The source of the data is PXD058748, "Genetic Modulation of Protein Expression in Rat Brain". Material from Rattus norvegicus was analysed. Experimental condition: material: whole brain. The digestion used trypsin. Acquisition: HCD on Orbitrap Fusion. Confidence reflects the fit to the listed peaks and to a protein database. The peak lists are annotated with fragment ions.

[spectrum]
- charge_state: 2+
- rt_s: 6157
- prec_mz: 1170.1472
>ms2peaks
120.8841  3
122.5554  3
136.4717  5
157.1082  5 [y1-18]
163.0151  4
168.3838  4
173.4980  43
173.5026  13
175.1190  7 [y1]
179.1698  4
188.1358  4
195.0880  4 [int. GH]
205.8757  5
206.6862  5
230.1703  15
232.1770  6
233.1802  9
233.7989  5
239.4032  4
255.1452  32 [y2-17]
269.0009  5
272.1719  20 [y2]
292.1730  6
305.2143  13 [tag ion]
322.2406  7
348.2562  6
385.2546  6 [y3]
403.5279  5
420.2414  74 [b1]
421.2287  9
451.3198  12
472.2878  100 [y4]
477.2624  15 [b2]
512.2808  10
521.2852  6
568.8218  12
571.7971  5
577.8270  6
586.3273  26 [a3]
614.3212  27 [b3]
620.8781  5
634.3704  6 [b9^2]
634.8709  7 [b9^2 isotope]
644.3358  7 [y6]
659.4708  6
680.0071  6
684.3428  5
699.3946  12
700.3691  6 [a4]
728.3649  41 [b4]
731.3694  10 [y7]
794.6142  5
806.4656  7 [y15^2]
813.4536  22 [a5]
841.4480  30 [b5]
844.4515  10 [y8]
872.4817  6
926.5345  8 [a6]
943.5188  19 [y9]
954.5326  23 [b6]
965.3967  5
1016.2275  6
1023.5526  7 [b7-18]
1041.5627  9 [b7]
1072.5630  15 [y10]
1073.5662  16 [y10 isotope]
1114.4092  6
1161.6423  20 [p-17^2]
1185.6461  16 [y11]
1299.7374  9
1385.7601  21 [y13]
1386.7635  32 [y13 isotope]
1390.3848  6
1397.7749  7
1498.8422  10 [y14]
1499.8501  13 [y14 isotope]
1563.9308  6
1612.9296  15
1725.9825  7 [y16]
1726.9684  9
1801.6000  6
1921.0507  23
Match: (+304.21)-DGHNLISLLEVLSGDSLPR 0.99
Mods: a TMTpro tag on the N-terminus; Monoisotopic mass: 2338.2817 Da; Matched intensity: 65%; Order taken from the database: G14-D15